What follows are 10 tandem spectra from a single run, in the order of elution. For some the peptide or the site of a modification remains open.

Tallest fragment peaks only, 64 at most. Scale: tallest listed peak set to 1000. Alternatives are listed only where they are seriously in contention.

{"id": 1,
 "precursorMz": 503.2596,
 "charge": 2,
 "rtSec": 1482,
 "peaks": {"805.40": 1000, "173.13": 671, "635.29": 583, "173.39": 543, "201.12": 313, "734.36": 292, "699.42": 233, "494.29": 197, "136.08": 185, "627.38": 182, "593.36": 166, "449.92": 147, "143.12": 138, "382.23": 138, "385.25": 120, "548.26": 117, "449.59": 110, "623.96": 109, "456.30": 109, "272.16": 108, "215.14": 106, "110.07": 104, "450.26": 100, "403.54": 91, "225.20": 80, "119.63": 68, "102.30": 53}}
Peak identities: 805.40 is y7; 173.13 is a2; 635.29 is y5; 201.12 is b2; 734.36 is y6; 548.26 is y4; 272.16 is b3
Rank 1: SIAVSNW[Oxidation]GR
Conf.: 70%
Observed mass: 1004.505 Da

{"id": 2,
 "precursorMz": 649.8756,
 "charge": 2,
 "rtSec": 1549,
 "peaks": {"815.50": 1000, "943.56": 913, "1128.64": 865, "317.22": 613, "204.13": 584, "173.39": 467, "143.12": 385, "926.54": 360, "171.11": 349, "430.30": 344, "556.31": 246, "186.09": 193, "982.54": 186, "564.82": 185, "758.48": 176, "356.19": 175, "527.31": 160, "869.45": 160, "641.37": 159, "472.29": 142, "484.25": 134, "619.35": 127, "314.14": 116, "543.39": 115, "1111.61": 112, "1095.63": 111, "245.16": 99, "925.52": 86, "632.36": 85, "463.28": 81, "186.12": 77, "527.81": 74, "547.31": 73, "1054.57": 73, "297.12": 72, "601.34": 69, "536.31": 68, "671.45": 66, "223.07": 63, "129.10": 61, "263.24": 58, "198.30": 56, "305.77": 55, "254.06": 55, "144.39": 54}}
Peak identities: 815.50 is y8; 943.56 is y9; 1128.64 is y11; 317.22 is y3; 204.13 is y2; 143.12 is a2; 926.54 is y9-NH3; 171.11 is b2; 430.30 is y4; 556.31 is y11-NH3²⁺; 186.09 is int GQ; 982.54 is b10; 564.82 is y11²⁺; 758.48 is y7; 356.19 is b4; 527.31 is y10-H2O²⁺; 869.45 is b9; 641.37 is precursor-NH3²⁺; 472.29 is y9²⁺; 484.25 is b5; 314.14 is int GQQ; 543.39 is y5; 1111.61 is y11-NH3; 1095.63 is b11; 463.28 is y9-H2O²⁺; 186.12 is y2-H2O; 536.31 is y10²⁺; 671.45 is y6; 129.10 is y1-H2O
Rank 1: AVGQQGSQIILGK
Conf.: 99%
Calculated monoisotopic mass: 1297.7354 Da; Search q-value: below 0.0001; Source protein: 2-isopropylmalate synthase (leuA1, A0A0D8FWY0); Observed mass: 1297.737 Da

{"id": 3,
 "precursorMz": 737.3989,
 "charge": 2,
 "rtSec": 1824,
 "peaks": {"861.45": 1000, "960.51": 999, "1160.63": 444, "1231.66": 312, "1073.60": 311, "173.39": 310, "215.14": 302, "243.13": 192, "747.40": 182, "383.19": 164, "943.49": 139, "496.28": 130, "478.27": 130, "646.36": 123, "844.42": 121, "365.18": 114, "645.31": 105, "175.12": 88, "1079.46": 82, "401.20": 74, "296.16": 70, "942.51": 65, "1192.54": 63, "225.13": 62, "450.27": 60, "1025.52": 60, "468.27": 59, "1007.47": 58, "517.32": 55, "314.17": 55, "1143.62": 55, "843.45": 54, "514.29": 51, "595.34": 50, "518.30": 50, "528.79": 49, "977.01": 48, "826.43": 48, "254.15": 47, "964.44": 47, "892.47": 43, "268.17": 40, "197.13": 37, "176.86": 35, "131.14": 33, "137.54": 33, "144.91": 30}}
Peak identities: 861.45 is y7; 960.51 is y8; 1160.63 is y10; 1231.66 is y11; 1073.60 is y9; 215.14 is a2; 243.13 is b2; 747.40 is y6; 383.19 is b4-H2O; 943.49 is y8-NH3; 496.28 is b5-H2O; 646.36 is y5; 844.42 is y7-NH3; 175.12 is y1; 401.20 is b4; 296.16 is b3-H2O; 942.51 is y8-H2O; 225.13 is b2-H2O; 314.17 is b3; 514.29 is b5; 595.34 is b6-H2O; 518.30 is y4; 528.79 is y9-NH3²⁺
Rank 1: ELASLVNTQTIQ[Deamidated]R
Conf.: 70%
Other possibilities: ELASLVNTQ[Deamidated]TIQR - 25%
Source protein: phosphoribosylaminoimidazolesuccinocarboxamide synthase (purC1, A0A0D8FWD6); Observed mass: 1472.783 Da

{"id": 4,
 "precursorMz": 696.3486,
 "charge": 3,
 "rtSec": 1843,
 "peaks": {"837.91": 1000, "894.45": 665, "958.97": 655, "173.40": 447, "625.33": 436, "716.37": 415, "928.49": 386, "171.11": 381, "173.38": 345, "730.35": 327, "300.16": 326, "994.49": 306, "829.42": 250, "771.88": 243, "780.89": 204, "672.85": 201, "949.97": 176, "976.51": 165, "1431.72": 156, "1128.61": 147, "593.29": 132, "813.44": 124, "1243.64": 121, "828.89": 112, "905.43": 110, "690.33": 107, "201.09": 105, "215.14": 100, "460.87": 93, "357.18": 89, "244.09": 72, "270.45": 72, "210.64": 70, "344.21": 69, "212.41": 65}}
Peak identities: 837.91 is y14²⁺; 894.45 is y15²⁺; 958.97 is y16²⁺; 716.37 is y12²⁺; 928.49 is y7; 171.11 is b2; 730.35 is y5; 300.16 is b3; 994.49 is y17²⁺; 829.42 is y6; 771.88 is y13-NH3²⁺; 672.85 is y11²⁺; 949.97 is y16-H2O²⁺; 1431.72 is y12; 1128.61 is y9; 593.29 is y4; 1243.64 is y10; 828.89 is y14-H2O²⁺; 201.09 is int AE; 357.18 is int LDQ; 244.09 is int DQ
Rank 1: VAELDQSTDTVVVHEW[Dioxidation]VK
Conf.: 85%
Calculated monoisotopic mass: 2086.0219 Da; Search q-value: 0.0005; Source protein: 2,3,4,5-tetrahydropyridine-2,6-dicarboxylate N-succinyltransferase (dapD, A0A0D8FWR3); Observed mass: 2086.024 Da

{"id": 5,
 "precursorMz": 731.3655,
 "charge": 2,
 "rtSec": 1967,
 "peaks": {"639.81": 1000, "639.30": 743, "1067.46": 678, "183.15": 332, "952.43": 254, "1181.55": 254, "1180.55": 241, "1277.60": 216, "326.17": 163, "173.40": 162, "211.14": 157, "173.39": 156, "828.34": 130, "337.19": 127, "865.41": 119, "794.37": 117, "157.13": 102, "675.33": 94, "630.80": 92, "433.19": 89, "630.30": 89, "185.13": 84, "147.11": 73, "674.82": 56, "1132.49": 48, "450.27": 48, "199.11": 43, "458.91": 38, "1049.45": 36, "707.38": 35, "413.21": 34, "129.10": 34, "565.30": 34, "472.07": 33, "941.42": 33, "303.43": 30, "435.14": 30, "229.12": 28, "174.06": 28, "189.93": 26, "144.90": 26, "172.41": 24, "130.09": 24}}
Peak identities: 639.81 is y11²⁺ isotope; 639.30 is y11²⁺; 1067.46 is y9; 183.15 is int PL-CO; 952.43 is y8; 1181.55 is y10 isotope; 1180.55 is y10; 1277.60 is y11; 326.17 is int PLD; 211.14 is int PL; 337.19 is y2; 865.41 is y7; 794.37 is y6; 157.13 is a2; 630.80 is y11-H2O²⁺ isotope; 630.30 is y11-H2O²⁺; 185.13 is b2; 147.11 is y1; 674.82 is y12²⁺; 450.27 is y3; 1049.45 is y9-H2O; 413.21 is int PLDS; 129.10 is y1-H2O; 565.30 is y4; 229.12 is int LD; 130.09 is y1-NH3
Rank 1: IAPLDSANDDIW[Trp->Kynurenin]K
Conf.: 90%
Calculated monoisotopic mass: 1460.7147 Da; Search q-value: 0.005; Source protein: T4-like virus tail tube protein gp19 (FEAC_09130, A0A0D8FVS7); Observed mass: 1460.716 Da

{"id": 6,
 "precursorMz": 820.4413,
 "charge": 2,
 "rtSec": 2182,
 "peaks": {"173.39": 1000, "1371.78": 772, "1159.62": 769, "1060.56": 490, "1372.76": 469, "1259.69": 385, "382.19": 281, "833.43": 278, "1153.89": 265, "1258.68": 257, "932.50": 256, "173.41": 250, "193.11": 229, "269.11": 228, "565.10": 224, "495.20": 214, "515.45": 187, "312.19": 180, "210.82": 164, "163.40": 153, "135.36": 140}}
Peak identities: 1371.78 is y11; 1159.62 is y9; 1060.56 is y8; 1259.69 is y10 isotope; 382.19 is b3; 833.43 is y6; 1258.68 is y10; 932.50 is y7; 269.11 is b2
Rank 1: HMLVVQVIAQQW[Dioxidation]R
Conf.: 80%
Observed mass: 1638.868 Da

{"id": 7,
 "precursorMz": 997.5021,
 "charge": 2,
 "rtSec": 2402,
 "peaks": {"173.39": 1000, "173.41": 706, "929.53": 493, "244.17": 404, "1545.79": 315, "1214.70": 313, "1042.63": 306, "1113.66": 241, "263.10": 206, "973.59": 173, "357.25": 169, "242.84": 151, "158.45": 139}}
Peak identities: 929.53 is y9; 244.17 is y2; 1545.79 is y15; 1214.70 is y12; 1042.63 is y10; 1113.66 is y11; 263.10 is b2; 357.25 is y3
Rank 1: FDVSSDETAISSELGVIPK
Conf.: 90%
Calculated monoisotopic mass: 1992.9892 Da; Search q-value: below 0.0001; Source protein: DNA polymerase I (polA, A0A0D8FRM4); Observed mass: 1992.990 Da

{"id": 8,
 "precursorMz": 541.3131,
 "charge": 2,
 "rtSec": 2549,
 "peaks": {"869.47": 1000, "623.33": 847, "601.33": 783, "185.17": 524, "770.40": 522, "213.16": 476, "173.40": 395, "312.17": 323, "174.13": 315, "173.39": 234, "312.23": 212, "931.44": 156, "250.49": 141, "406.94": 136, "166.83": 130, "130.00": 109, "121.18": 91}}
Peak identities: 869.47 is y7; 623.33 is y5; 185.17 is a2; 770.40 is y6; 213.16 is b2; 312.17 is y5²⁺; 312.23 is b3
Rank 1: VLVFPGFFR
Conf.: 80%
Observed mass: 1080.612 Da

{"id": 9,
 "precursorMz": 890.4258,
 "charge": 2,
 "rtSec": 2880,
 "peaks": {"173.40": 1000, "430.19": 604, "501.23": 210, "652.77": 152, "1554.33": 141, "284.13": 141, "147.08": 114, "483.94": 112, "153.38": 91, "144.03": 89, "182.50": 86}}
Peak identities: 430.19 is y4; 501.23 is y5; 284.13 is int APD; 147.08 is y1
Rank 1: TGAFEVIDELGFAPDAQ
Conf.: 60%
Observed mass: 1778.837 Da

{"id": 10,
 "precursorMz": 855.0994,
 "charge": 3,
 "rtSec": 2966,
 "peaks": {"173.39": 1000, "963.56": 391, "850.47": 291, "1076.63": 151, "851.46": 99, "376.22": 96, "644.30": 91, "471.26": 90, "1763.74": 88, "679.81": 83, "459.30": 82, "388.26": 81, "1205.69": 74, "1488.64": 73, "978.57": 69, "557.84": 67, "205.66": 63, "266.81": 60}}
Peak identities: 963.56 is y8; 850.47 is y7; 1076.63 is y9; 471.26 is b5; 459.30 is y4; 388.26 is y3; 1205.69 is y10
Rank 1: TAGQIIEDDGSAEAEIIN[Deamidated]YLAQIK
Conf.: 85%
Calculated monoisotopic mass: 2562.2701 Da; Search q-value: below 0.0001; Source protein: Electron transfer flavoprotein subunit beta (etfB2, A0A0D8FTU7); Observed mass: 2562.276 Da

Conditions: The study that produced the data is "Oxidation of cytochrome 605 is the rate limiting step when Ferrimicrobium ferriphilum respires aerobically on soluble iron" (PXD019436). Source species: Ferrimicrobium acidiphilum DSM 19497. Recorded for this sample: run type: fraction series; strain: DSM 19497; material: cells; fraction: basic reverse phase fraction 08. Digestion enzyme: trypsin. MS/MS on Orbitrap Fusion, fragmentation by HCD.